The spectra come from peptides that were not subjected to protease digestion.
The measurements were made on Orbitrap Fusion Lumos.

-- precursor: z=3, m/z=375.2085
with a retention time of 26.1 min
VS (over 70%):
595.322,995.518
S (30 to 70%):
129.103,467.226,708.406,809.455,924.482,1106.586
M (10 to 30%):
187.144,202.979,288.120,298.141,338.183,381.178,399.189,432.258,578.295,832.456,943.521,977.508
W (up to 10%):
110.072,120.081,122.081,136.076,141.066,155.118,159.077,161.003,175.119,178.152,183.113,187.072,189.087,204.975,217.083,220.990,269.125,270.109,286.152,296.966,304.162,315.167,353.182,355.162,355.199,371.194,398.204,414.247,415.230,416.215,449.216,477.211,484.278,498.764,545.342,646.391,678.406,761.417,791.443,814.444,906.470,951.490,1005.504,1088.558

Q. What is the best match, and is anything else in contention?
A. KADTLKERY
Match probability: 99%

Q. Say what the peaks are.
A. {"Imm-Y": 136.076, "int(AD-CO)": 159.077, "b2-NH3+": 183.113, "int(AD)": 187.072, "int(DT-CO)": 189.087, "int(DT)": 217.083, "int(ADT-H2O)": 270.109, "int(ER)": 286.152, "int(ADT)": 288.120, "b3-NH3+": 298.141, "b3+": 315.167, "y2+": 338.183, "b4-H2O+": 398.204, "b4-NH3+": 399.189, "int(KER)": 414.247, "b4+": 416.215, "y3-H2O+": 449.216, "y3+": 467.226, "y4-NH3+": 578.295, "y4+": 595.322, "y5+": 708.406, "y6-H2O+": 791.443, "y6+": 809.455, "y7-H2O+": 906.470, "y7+": 924.482, "y8-H2O+": 977.508, "y8+": 995.518}

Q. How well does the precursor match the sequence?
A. +0.3 ppm, based on a calculated m/z of 375.2084.

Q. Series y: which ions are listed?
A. y2, y3, y4, y5, y6, y7 and y8.

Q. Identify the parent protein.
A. Casein kinase I isoform gamma-1 (CSNK1G1, Q9HCP0), residues 255 to 263 (other genes whose proteins hold it: 2).